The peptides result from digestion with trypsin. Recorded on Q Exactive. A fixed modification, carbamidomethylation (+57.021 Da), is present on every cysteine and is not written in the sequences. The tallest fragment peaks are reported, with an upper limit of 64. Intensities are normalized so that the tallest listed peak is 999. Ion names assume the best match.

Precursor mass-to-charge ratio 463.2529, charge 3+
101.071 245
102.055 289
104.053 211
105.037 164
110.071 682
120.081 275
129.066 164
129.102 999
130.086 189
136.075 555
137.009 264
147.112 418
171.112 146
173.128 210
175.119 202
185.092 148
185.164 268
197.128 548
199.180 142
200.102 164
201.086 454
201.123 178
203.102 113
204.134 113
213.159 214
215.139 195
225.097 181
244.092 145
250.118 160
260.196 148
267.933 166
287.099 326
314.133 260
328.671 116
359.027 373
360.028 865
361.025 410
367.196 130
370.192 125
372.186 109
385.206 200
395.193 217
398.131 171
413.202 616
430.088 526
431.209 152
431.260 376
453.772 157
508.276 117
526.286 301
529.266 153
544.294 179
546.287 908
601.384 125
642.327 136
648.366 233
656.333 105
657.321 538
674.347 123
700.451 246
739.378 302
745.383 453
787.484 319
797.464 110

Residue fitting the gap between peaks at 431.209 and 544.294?
Gap 113.085: leucine or isoleucine (L/I), residue mass 113.084.

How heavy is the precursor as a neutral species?
The expression (m/z − 1.00728) × 3 evaluates to 1386.737 Da.

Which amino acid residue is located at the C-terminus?
Lysine, i.e. K.

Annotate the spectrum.
147.112 -> y1+ +K | 260.196 -> y2+ +I | 431.260 -> y4+ +GN | 546.287 -> y5+ +D | 674.347 -> y6+ +Q | 745.383 -> y7+ +A | 431.209 -> b4+ | 544.294 -> b5+ +L | 129.102 -> y1-H2O+ | 130.086 -> y1-NH3+ | 529.266 -> y5-NH3+ | 656.333 -> y6-H2O+ | 657.321 -> y6-NH3+ | 328.671 -> y6-H2O++ | 314.133 -> b3-H2O+ | 413.202 -> b4-H2O+ | 526.286 -> b5-H2O+ | 102.055 -> a1+ | 203.102 -> a2+ | 287.099 -> DGN internal | 101.071 -> immonium Q

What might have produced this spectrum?
ETTVLVAQDGNIK, very strong

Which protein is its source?
Versican core protein (Fragments) (Vcan, Q9ERB4, Rattus norvegicus), residues 80 to 92.

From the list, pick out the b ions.
b4 and b5.

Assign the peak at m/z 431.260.
The m/z 431.260 peak is y4+, meaning the last 4 residues (GNIK), charge 1+.